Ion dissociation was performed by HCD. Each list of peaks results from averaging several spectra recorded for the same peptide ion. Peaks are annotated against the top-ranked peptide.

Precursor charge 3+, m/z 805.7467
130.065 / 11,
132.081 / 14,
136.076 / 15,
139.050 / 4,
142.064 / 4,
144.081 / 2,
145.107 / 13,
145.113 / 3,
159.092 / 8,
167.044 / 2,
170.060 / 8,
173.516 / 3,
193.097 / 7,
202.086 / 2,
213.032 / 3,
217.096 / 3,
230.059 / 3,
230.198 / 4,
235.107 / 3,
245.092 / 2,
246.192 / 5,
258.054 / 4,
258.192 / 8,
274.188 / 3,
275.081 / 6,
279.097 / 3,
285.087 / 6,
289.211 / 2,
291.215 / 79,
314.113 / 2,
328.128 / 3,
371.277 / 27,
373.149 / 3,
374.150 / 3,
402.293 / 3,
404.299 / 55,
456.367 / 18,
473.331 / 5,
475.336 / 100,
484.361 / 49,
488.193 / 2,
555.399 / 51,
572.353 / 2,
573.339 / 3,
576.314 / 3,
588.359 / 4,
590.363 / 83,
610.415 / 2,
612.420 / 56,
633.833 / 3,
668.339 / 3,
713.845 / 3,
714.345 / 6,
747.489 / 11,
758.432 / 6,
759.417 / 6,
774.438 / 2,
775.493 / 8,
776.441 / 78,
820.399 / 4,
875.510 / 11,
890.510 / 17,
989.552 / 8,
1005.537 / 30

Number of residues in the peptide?
Length: 18 residues.

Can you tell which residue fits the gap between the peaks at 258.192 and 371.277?
The observed gap, 113.085, agrees with the residue mass of leucine or isoleucine (L/I), 113.084.

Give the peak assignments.
136.08 → imm(Y)
145.11 → cleaved tag
159.09 → imm(W)
230.20 → a1
258.19 → b1
274.19 → y1-17
275.08 → int(NC[Carbamidomethyl])
279.10 → int(YD)
291.22 → y1
371.28 → b2
373.15 → int(WDA)
374.15 → int(C[Carbamidomethyl]NV)
404.30 → y2
456.37 → a3
475.34 → y3
484.36 → b3
488.19 → int(NC[Carbamidomethyl]NV)
555.40 → b4
572.35 → y4-18
573.34 → y4-17
590.36 → y4
612.42 → b5
758.43 → y5-18
759.42 → y5-17
776.44 → y5
875.51 → y6
890.51 → b7
989.55 → y7
1005.54 → b8

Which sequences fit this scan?
1) [iTRAQ4plex]-LLLAGYDDFNC[Carbamidomethyl]NVWDALK[iTRAQ4plex] - confident

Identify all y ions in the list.
y1, y2, y3, y4, y5, y6 and y7.

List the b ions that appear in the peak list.
b1, b2, b3, b4, b5, b7 and b8.

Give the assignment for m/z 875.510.
m/z 875.510: y6, the last 6 residues (VWDALK), charge 1+.